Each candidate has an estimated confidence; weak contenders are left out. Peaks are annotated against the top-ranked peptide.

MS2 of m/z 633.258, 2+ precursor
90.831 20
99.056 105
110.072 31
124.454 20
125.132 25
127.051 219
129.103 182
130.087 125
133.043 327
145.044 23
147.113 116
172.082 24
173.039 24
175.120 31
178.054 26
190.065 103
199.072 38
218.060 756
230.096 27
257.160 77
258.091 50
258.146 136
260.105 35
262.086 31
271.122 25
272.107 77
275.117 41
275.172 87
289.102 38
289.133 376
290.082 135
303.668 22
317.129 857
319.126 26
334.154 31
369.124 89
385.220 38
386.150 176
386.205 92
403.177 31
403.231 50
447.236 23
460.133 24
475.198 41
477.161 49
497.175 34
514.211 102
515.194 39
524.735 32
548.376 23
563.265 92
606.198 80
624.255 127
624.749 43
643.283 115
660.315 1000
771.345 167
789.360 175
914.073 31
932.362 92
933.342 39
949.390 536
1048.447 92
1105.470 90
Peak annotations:
- y1 +K, 147.11
- y2 +Q, 275.17
- y3 +Q, 403.23
- y4 +C(cam), 563.27
- y5 +P, 660.32
- y6 +E, 789.36
- y7 +C(cam), 949.39
- y7²⁺, 475.20
- y8 +V, 1048.45
- y8²⁺, 524.74
- y9 +G, 1105.47
- b2 +C(cam)G, 218.06
- b3 +V, 317.13
- b4 +C(cam), 477.16
- b5 +E, 606.20
- y1-H2O, 129.10
- y1-NH3, 130.09
- y2-H2O, 257.16
- y2-NH3, 258.15
- y3-H2O, 385.22
- y3-NH3, 386.21
- y5-NH3, 643.28
- y6-H2O, 771.35
- y7-NH3, 932.36
- a1, 133.04
- a2, 190.07
- a3, 289.13
- precursor-H2O²⁺, 624.26
- precursor-NH3²⁺, 624.75
- internal PC(cam)-CO, 230.10
- internal PC(cam), 258.09
- internal VC(cam), 260.11
- internal C(cam)E-CO, 262.09
- internal C(cam)E, 290.08
- internal PC(cam)Q, 386.15
- internal PC(cam)QQ, 514.21
- internal EPC(cam)Q, 515.19
Call: C(cam)GVC(cam)EPC(cam)QQK (prob. 99%)
Mods: carbamidomethylation on C1, carbamidomethylation on C4 and carbamidomethylation on C7; Calculated monoisotopic mass: 1264.4999 Da; Bonds covered: 9 of 9; Organism: Homo sapiens; Residues whose order the peaks leave open: none

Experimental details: The material is from Homo sapiens. Sample conditions: treatment: SP1 motif DNA; method: label-free; reduction/alkylation: DTT and iodoacetamide. Peptides were produced with trypsin as the protease. Precursor fragmentation: HCD.